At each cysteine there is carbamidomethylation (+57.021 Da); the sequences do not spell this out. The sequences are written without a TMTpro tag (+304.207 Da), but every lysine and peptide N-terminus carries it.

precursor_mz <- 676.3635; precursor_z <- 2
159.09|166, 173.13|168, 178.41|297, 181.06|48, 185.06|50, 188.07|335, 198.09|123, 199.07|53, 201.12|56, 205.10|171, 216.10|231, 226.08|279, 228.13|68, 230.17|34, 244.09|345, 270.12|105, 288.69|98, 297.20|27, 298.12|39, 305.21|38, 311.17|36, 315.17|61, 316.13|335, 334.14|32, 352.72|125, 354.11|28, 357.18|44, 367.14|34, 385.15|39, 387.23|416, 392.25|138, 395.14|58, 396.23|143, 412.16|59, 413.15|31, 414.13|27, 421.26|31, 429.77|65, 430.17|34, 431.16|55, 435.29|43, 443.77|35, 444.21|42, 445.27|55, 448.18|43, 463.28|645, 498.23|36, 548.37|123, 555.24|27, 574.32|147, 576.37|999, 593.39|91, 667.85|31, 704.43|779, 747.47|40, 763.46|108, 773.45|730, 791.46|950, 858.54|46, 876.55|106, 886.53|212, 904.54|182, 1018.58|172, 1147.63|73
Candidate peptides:
  SALQSINEW (99%)
Formula: C54[13C]7H95N13[15N]2O19
Precursor mass error: +1.5 ppm
Intensity explained: 75%
Backbone bonds with an ion: 8 of 8
Cleavage: one end was not made by the enzyme
Annotation:
- y(1), 205.10
- y(2), 334.14
- y(3), 448.18
- b(1), 392.25
- b(2), 463.28
- b(3), 576.37
- b(4), 704.43
- b(5), 791.46
- b(6), 904.54
- b(7), 1018.58
- b(8), 1147.63
- y(2)-H2O, 316.13
- y(3)-H2O, 430.17
- y(3)-NH3, 431.16
- b(2)-H2O, 445.27
- b(5)-H2O, 773.45
- b(6)-H2O, 886.53
- a(2), 435.29
- a(3), 548.37
- a(5), 763.46
- a(6), 876.55
- p-NH3++, 667.85
- SI-CO internal, 173.13
- QS-H2O internal, 198.09
- SI internal, 201.12
- QS internal, 216.10
- NE-H2O internal, 226.08
- IN internal, 228.13
- NE internal, 244.09
- SIN internal, 315.17
- INE internal, 357.18
- SINE internal, 444.21
- immonium W, 159.09
- intact tag, 305.21

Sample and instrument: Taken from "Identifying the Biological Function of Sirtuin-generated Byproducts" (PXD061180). In terms of species, the sample is from Homo sapiens. Sample details: strain: HCT116; material: cell lysate; extract: soluble fraction after 48-58 °C heat gradient; multiplexed treatments: water control, O-acetyl-ADP-ribose, ADP-ribose, nicotinamide, NAD, AMP (1 mM each). Digest: trypsin. Fragment spectra were generated by HCD and measured on Orbitrap Fusion Lumos.